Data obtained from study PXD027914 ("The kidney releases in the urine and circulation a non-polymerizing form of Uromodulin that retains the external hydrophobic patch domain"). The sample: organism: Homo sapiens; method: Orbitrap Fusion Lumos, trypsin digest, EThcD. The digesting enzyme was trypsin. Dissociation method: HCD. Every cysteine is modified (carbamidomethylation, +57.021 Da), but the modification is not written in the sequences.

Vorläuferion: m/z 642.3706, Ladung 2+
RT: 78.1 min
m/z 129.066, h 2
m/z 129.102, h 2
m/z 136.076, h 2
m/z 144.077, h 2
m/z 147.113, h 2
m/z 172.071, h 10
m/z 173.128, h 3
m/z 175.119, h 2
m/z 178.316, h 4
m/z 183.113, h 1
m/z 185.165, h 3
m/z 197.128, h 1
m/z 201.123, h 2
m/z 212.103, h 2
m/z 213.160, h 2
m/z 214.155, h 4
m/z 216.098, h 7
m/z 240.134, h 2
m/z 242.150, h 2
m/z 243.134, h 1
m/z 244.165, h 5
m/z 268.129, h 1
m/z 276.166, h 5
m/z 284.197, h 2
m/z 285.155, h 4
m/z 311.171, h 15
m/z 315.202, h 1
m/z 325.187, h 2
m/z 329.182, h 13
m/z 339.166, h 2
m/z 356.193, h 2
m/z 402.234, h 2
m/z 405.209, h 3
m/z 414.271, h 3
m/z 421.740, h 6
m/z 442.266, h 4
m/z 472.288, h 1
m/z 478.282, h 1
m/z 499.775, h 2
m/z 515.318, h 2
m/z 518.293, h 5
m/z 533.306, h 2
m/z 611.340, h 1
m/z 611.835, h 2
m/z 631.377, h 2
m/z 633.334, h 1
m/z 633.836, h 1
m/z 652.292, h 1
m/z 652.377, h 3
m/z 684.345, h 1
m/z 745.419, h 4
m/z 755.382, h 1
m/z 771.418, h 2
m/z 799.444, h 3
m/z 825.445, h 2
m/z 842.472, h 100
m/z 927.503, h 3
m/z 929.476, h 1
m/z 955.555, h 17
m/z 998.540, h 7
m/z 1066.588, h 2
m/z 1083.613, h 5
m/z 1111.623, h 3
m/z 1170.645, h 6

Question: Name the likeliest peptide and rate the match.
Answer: ISQLPNIIETR - 99%

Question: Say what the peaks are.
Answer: 175.12 y1; 276.17 y2; 405.21 y3; 518.29 y4; 631.38 y5; 745.42 y6; 842.47 y7; 421.74 y7++; 955.56 y8; 478.28 y8++; 1083.61 y9; 1170.65 y10; 201.12 b2; 329.18 b3; 442.27 b4; 825.45 y7-NH3; 1066.59 y9-NH3; 533.31 y9-H2O++; 183.11 b2-H2O; 311.17 b3-H2O; 173.13 a2; 414.27 a4; 212.10 internal PN; 214.16 internal QL-CO; 216.10 internal SQ; 242.15 internal QL; 243.13 internal IE; 325.19 internal LPN

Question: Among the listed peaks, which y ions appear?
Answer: y1, y2, y3, y4, y5, y6, y7, y8, y9 and y10.